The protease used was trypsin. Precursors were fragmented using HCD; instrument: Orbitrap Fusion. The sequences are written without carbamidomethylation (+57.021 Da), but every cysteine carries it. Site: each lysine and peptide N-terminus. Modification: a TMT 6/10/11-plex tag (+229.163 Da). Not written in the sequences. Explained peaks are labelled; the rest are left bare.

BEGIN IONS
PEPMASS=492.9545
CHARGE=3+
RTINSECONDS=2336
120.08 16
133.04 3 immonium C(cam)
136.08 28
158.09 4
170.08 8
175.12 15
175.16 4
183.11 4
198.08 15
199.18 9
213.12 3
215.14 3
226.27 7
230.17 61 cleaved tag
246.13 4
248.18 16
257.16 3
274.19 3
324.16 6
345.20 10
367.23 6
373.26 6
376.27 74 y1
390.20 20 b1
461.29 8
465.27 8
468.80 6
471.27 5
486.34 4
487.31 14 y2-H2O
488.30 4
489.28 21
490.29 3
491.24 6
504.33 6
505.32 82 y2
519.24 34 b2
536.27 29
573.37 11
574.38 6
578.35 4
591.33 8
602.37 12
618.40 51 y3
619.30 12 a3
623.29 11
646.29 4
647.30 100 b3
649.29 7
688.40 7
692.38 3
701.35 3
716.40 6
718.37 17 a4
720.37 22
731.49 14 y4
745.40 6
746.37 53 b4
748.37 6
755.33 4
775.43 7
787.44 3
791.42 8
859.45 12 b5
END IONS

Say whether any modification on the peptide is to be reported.
The answer is no.

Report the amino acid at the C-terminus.
K (lysine).

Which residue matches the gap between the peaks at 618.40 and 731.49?
Gap 113.09: leucine or isoleucine (L/I), residue mass 113.08.

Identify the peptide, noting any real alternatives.
CEQVLIEK
Conf.: almost certain, 99%

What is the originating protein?
Cullin-1 (CUL1, Q13616), residues 291 to 298.

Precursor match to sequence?
With a calculated m/z of 492.9547, the error comes to -0.5 ppm.

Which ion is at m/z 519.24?
Ion: b2. m/z: 519.24. Corresponds to the first 2 residues (CE), charge 1+.

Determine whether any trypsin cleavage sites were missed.
Zero.